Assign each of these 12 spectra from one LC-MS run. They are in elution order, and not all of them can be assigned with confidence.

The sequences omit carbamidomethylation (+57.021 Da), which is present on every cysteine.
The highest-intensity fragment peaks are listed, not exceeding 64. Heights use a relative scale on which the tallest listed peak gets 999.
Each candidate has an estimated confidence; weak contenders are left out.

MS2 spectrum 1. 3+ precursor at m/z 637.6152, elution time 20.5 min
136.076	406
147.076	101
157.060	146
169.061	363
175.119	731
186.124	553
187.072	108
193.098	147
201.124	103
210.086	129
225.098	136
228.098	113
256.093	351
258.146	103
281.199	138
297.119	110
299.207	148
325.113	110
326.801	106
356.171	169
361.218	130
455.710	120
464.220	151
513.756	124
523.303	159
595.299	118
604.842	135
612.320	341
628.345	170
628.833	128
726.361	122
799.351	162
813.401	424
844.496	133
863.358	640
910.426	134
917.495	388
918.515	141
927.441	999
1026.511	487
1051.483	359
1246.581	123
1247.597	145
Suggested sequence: EGSSDSTGYVNSNHNSVR with an M+1 precursor [99%]
Cleavages seen: 10 of 17
Labelled peaks: y(1) 175.119 | y(3) 361.218 | y(5) 612.320 | y(6) 726.361 | y(7) 813.401 | y(8) 927.441 | y(8) 2+ 464.220 | y(9) 1026.511 | y(9) 2+ 513.756 | y(10) 2+ 595.299 | y(11) 1246.581 | b(2) 187.072 | y(8)-NH3 910.426 | y(8)-NH3 2+ 455.710 | b(2)-H2O 169.061 | b(3)-H2O 256.093 | imm Y 136.076

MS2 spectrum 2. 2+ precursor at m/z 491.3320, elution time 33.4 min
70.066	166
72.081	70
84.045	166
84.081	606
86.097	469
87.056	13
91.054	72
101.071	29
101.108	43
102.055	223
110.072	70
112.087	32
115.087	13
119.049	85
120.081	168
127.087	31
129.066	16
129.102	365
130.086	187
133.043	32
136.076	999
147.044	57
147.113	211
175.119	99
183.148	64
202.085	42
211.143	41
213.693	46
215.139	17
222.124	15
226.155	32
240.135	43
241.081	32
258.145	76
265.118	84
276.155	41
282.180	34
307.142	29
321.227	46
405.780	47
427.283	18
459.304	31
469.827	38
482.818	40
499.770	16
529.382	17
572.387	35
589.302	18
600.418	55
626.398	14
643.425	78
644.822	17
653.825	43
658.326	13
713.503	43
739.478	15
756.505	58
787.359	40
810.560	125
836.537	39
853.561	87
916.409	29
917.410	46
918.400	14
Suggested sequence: KPLALIK[Carbamyl]R [75%]
Labelled peaks: y(1) 175.119 | y(3) 459.304 | y(4) 572.387 | y(5) 643.425 | y(6) 756.505 | y(7) 853.561 | y(7) 2+ 427.283 | b(2) 226.155 | y(5)-NH3 626.398 | y(6)-NH3 739.478 | y(7)-NH3 836.537 | b(3)-H2O 321.227 | a(1) 101.108 | parent-NH3 2+ 482.818 | PLA internal 282.180 | imm P 70.066 | imm K-NH3 84.081 | imm L/I 86.097 | imm R-NH3 112.087

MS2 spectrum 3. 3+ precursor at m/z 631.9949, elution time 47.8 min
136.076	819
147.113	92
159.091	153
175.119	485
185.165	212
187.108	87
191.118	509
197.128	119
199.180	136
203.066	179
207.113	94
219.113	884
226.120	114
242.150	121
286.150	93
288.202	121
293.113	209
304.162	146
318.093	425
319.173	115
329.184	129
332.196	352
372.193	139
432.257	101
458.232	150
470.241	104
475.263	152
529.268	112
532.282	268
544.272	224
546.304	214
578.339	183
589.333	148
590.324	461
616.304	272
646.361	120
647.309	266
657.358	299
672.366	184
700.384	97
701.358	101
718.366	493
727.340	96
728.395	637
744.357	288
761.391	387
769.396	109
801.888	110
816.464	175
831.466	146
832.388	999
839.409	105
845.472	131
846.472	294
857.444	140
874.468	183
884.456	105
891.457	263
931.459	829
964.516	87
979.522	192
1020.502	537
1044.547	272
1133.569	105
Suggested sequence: KAESQLAYELQSAK[Carbamyl]ER [90%]
Cleavages seen: 11 of 15
Labelled peaks: y(1) 175.119 | y(2) 304.162 | y(3) 475.263 | y(4) 546.304 | y(6) 761.391 | y(7) 874.468 | b(3) 329.184 | b(5) 544.272 | b(6) 657.358 | b(7) 728.395 | b(8) 891.457 | b(9) 1020.502 | y(2)-H2O 286.150 | y(3)-NH3 458.232 | y(5)-NH3 616.304 | y(6)-NH3 744.357 | y(6)-H2O 2+ 372.193 | y(7)-NH3 857.444 | y(14)-NH3 2+ 839.409 | b(13)-H2O 2+ 701.358 | imm Y 136.076

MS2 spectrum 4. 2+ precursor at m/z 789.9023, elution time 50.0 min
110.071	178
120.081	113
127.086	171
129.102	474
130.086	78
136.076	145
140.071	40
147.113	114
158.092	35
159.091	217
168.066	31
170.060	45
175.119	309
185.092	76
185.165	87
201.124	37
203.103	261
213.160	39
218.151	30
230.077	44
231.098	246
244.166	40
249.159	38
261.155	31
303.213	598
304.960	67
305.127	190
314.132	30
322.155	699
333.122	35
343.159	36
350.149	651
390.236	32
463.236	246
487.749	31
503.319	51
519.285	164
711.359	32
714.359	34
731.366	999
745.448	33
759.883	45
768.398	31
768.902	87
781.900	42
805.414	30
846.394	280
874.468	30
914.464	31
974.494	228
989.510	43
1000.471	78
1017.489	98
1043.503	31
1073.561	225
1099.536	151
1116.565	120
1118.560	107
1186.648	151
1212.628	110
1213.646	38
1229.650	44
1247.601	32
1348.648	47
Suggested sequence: WYIVK[Carbamyl]DPDTDKR [85%]
Cleavages seen: 8 of 11
Labelled peaks: y(1) 175.119 | y(2) 303.213 | y(4) 519.285 | y(6) 731.366 | y(7) 846.394 | y(8) 1017.489 | y(9) 1116.565 | y(10) 1229.650 | b(2) 350.149 | b(3) 463.236 | y(1)-NH3 158.092 | y(8)-NH3 1000.471 | y(9)-NH3 1099.536 | y(10)-NH3 1212.628 | a(2) 322.155 | IV-CO internal 185.165 | IV internal 213.160 | PDT internal 314.132 | imm Y 136.076 | imm W 159.091

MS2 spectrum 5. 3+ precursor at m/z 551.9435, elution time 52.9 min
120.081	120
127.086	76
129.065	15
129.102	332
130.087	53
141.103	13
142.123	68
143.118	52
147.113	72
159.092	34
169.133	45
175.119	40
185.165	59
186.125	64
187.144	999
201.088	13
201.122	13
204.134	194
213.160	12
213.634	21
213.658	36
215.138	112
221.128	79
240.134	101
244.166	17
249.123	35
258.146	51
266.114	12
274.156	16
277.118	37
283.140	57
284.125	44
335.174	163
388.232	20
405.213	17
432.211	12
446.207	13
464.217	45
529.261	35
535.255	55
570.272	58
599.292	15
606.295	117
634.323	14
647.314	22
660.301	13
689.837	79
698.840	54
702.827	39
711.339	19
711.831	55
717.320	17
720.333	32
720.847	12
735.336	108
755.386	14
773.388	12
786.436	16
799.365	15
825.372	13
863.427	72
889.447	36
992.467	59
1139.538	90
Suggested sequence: [Carbamyl]-TIEKFEKEAAEMGK [85%]
Cleavages seen: 13 of 13
Labelled peaks: y(1) 147.113 | y(2) 204.134 | y(3) 335.174 | y(4) 464.217 | y(5) 535.255 | y(6) 606.295 | y(7) 735.336 | y(8) 863.427 | y(8) 2+ 432.211 | y(9) 992.467 | y(10) 1139.538 | y(10) 2+ 570.272 | y(11) 2+ 634.323 | y(12) 2+ 698.840 | y(13) 2+ 755.386 | b(2) 258.146 | y(1)-H2O 129.102 | y(1)-NH3 130.087 | y(2)-H2O 186.125 | y(4)-H2O 446.207 | y(7)-H2O 717.320 | y(12)-H2O 2+ 689.837 | b(2)-H2O 240.134 | b(6)-H2O 773.388 | EKF internal 405.213 | imm F 120.081

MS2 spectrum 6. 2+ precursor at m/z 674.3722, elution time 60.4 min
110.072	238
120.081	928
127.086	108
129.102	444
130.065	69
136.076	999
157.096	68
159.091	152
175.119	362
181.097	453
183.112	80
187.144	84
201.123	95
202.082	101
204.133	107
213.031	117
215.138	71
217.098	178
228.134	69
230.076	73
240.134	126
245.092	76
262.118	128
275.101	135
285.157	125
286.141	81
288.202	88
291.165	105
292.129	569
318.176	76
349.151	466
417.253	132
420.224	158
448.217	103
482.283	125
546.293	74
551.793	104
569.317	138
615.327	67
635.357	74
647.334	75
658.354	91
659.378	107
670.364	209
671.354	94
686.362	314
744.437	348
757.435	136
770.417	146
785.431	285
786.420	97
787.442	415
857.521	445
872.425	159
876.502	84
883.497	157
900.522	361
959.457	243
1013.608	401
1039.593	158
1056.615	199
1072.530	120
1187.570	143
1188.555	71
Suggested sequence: YQGVIGALEAK[Carbamyl]R [90%]
Cleavages seen: 8 of 11
Labelled peaks: y(1) 175.119 | y(3) 417.253 | y(4) 546.293 | y(5) 659.378 | y(7) 787.442 | y(8) 900.522 | y(10) 1056.615 | b(2) 292.129 | b(3) 349.151 | b(4) 448.217 | y(7)-NH3 770.417 | y(8)-NH3 883.497 | y(10)-NH3 1039.593 | b(2)-NH3 275.101 | b(7)-H2O 671.354 | b(8)-NH3 785.431 | a(4) 420.224 | QGV internal 285.157 | imm Y 136.076

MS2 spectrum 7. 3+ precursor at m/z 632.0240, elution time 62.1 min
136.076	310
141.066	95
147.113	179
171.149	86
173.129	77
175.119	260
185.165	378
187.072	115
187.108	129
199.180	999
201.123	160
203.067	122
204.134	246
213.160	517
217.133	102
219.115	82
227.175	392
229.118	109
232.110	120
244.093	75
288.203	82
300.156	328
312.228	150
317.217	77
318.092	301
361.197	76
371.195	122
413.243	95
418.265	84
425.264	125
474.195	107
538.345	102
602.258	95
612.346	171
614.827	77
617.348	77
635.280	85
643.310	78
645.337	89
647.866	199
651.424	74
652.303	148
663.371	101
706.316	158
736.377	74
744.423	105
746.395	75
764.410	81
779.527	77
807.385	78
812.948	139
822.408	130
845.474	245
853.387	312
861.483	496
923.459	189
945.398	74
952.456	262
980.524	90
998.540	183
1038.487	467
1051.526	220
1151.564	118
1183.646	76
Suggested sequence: no reliable match

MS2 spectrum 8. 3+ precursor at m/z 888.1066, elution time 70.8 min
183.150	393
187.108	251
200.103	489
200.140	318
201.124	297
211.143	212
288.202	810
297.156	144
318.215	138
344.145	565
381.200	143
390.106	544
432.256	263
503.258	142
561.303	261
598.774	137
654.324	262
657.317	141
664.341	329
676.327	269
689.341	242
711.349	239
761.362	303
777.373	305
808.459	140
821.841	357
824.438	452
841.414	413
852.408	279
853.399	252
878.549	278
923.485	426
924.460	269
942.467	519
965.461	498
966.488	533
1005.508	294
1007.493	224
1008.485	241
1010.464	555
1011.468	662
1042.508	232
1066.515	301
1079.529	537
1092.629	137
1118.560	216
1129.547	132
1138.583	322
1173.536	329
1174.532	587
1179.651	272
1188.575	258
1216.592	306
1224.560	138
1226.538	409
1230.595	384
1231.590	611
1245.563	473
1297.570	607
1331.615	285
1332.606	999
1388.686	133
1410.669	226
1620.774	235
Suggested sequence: GAALSLDGEGK[Carbamyl]PIIACTSTTDEGISR [40%]
Labelled peaks: y(4) 432.256 | y(5) 561.303 | y(6) 676.327 | y(7) 777.373 | y(9) 965.461 | y(10) 1066.515 | y(11) 1226.538 | y(12) 1297.570 | y(13) 1410.669 | y(15) 1620.774 | b(3) 200.103 | b(11) 1042.508 | b(10)-H2O 853.399

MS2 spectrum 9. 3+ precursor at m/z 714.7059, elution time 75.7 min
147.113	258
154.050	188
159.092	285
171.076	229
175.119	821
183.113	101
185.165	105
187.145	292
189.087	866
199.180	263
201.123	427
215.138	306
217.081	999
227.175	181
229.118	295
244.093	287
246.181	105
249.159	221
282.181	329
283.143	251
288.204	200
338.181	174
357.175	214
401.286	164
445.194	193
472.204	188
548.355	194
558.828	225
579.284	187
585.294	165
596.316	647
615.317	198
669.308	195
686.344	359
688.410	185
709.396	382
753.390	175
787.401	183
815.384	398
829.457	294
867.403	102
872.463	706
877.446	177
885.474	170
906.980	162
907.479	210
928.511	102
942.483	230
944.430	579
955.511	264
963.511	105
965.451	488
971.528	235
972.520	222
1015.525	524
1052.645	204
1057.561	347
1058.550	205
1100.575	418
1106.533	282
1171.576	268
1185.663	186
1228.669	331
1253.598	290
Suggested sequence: SEIDLQDIKEVYLSK[Carbamyl]YR [90%]
Cleavages seen: 12 of 16
Labelled peaks: y(1) 175.119 | y(2) 338.181 | y(4) 596.316 | y(5) 709.396 | y(6) 872.463 | y(7) 971.528 | y(8) 1100.575 | y(9) 1228.669 | y(14) 2+ 906.980 | y(15) 2+ 963.511 | b(2) 217.081 | b(4) 445.194 | b(6) 686.344 | b(10) 1171.576 | y(4)-NH3 579.284 | b(6)-NH3 669.308 | a(2) 189.087 | DLQ internal 357.175 | DLQD internal 472.204 | y(14) 2+ M+1 907.479

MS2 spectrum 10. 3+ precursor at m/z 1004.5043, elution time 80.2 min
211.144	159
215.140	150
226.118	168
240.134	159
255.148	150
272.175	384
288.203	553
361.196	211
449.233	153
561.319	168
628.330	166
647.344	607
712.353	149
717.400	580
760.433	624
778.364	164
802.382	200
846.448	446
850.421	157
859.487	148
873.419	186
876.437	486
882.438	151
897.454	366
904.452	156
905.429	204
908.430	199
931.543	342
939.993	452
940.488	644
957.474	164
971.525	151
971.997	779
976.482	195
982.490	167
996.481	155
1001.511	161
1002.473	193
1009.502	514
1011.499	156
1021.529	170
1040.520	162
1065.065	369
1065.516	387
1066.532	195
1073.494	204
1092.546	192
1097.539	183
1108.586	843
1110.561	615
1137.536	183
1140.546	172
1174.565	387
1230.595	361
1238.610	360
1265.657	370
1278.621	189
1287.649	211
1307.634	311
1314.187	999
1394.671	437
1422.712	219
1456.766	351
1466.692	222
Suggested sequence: SGIPGCIFVHASGFIGGNQTYEGVLAMAR with an M+2 precursor [90%]
Cleavages seen: 7 of 28
Labelled peaks: y(5) 561.319 | y(7) 717.400 | y(8) 846.448 | y(9) 1009.502 | y(10) 1110.561 | y(11) 1238.610 | y(14) 1466.692 | y(10)-H2O 1092.546 | b(3)-H2O 240.134 | b(21)-H2O 2+ 1073.494

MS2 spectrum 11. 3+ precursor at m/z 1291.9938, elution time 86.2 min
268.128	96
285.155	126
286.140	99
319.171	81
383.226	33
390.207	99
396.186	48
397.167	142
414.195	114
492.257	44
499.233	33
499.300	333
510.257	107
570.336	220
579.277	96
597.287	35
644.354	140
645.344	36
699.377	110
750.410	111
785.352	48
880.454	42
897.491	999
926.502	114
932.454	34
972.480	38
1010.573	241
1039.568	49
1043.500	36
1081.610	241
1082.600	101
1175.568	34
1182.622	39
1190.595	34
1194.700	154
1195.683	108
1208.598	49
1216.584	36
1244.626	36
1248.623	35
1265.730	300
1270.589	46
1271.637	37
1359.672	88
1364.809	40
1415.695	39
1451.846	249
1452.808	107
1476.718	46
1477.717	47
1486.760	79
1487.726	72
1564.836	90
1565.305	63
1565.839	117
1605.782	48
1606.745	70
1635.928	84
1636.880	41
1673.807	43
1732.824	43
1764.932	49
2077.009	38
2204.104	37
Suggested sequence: QGVELSMGVAAINDAVDADDHEALSVALALPGVGAQNVR with an M+1 precursor [75%]; alternatively QGVELSMGVAAIN[Deamidated]DAVDADDHEALSVALALPGVGAQNVR [15%]
Labelled peaks (top candidate): y(6) 644.354 | y(9) 897.491 | y(10) 1010.573 | y(11) 1081.610 | y(12) 1194.700 | y(13) 1265.730 | y(14) 1364.809 | y(15) 1451.846 | y(17) 1635.928 | y(25) 2+ 1244.626 | y(28) 2+ 1415.695 | y(30) 2+ 1486.760 | y(34) 2+ 1673.807 | b(3) 285.155 | b(4) 414.195 | b(10) 972.480 | b(11) 1043.500 | y(9)-NH3 880.454 | b(3)-NH3 268.128 | b(4)-H2O 396.186 | b(4)-NH3 397.167 | b(5)-NH3 510.257 | b(6)-NH3 597.287 | b(8)-NH3 785.352 | GVE internal 286.140

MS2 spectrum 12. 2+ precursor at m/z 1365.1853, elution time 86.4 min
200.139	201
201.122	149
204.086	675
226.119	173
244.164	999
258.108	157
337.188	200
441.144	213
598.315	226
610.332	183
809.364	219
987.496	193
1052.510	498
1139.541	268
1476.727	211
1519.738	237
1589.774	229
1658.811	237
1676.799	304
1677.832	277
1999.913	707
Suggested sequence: IGVEQELFFFHELSPGSCFFLPK with an M+1 precursor [60%]
Labelled peaks: y(2) 244.164 | y(9) 1052.510 | y(10) 1139.541 | b(12) 1476.727 | b(13) 1589.774 | b(14) 1676.799 | b(14)-H2O 1658.811 | LS internal 201.122

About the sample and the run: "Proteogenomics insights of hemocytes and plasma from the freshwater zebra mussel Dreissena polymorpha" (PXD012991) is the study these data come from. The sample analysed here came from Dreissena polymorpha. The protease used was trypsin. The data come from Q Exactive.